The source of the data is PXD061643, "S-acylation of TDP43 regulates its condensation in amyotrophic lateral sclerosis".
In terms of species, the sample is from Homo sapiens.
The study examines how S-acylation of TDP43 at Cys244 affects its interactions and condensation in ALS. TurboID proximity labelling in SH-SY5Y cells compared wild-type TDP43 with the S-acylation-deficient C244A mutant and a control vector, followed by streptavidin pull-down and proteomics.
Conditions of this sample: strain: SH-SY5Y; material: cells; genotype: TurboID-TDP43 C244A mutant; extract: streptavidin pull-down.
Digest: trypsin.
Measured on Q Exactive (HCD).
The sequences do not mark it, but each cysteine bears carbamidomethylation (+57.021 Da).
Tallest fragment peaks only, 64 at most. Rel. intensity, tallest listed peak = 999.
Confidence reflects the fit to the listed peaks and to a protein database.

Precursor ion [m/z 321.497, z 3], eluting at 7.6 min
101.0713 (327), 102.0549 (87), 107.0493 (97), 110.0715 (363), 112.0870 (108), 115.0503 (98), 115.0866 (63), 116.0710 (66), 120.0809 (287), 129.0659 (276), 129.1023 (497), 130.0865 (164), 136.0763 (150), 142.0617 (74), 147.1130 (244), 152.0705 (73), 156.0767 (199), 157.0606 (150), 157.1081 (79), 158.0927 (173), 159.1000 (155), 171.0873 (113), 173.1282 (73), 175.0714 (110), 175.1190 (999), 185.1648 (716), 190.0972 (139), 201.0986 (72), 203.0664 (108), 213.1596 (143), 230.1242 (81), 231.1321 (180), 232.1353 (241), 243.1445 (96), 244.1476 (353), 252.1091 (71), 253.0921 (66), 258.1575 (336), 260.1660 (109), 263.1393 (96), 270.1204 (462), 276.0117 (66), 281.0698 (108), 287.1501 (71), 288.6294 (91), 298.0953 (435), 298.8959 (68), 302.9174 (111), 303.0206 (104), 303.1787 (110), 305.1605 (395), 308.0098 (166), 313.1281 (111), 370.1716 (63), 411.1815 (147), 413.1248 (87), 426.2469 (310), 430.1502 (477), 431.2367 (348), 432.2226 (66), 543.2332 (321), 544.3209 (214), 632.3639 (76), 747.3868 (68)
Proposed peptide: GASDEDIKK
Conf.: good
Alternative assignments: GASDEDLKK (speculative)
PTMs: none
Formula: C39H67N11O17
Calculated monoisotopic mass: 961.4716 Da
Bond coverage: 4 of 8
Stretches of unproven order: G1-A2, E5-K8
Interpreted peaks, assuming the first:
101.0713 327 a2
102.0549 87 imm(E)
107.0493 97 unassigned
110.0715 363 unassigned
112.0870 108 unassigned
115.0503 98 unassigned
115.0866 63 unassigned
116.0710 66 unassigned
120.0809 287 unassigned
129.0659 276 b2
129.1023 497 y1-H2O
130.0865 164 y1-NH3
136.0763 150 unassigned
142.0617 74 unassigned
147.1130 244 y1
152.0705 73 unassigned
156.0767 199 unassigned
157.0606 150 unassigned
157.1081 79 unassigned
158.0927 173 unassigned
159.1000 155 unassigned
171.0873 113 unassigned
173.1282 73 unassigned
175.0714 110 unassigned
175.1190 999 unassigned
185.1648 716 unassigned
190.0972 139 unassigned
201.0986 72 unassigned
203.0664 108 unassigned
213.1596 143 unassigned
230.1242 81 unassigned
231.1321 180 unassigned
232.1353 241 unassigned
243.1445 96 unassigned
244.1476 353 unassigned
252.1091 71 unassigned
253.0921 66 unassigned
258.1575 336 unassigned
260.1660 109 unassigned
263.1393 96 unassigned
270.1204 462 unassigned
276.0117 66 unassigned
281.0698 108 unassigned
287.1501 71 unassigned
288.6294 91 unassigned
298.0953 435 unassigned
298.8959 68 unassigned
302.9174 111 unassigned
303.0206 104 unassigned
303.1787 110 unassigned
305.1605 395 unassigned
308.0098 166 unassigned
313.1281 111 unassigned
370.1716 63 unassigned
411.1815 147 unassigned
413.1248 87 unassigned
426.2469 310 unassigned
430.1502 477 unassigned
431.2367 348 unassigned
432.2226 66 unassigned
543.2332 321 unassigned
544.3209 214 unassigned
632.3639 76 y5
747.3868 68 y6